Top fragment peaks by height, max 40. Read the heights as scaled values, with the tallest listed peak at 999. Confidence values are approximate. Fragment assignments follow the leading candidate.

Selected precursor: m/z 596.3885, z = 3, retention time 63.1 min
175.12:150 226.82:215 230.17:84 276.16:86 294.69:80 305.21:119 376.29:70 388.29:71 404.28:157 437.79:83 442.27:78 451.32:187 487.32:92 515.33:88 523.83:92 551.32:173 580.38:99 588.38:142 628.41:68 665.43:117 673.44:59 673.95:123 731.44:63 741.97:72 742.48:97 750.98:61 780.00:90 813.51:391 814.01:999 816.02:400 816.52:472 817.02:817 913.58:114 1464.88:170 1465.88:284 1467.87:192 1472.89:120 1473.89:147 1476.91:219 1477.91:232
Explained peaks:
y1	175.12
whole tag	305.21
b2++	437.79
b1	442.27
y5	515.33
b4++	523.83
b5++	580.38
y6	628.41
b7++	665.43
y10++	673.44
b9-NH3++	741.97
b9-NH3++ isotope	742.48
y9	913.58
Proposed sequence: (tmtpro)-HK(tmtpro)ATLLGLGLR
Posterior probability: 0.90
PTMs: a TMTpro tag on the N-terminus and a TMTpro tag on K2
Formula: C69[13C]14H145N19[15N]4O19
Observed mass: 1786.144 Da

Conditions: Protease: trypsin. These spectra were measured on Orbitrap Fusion Lumos.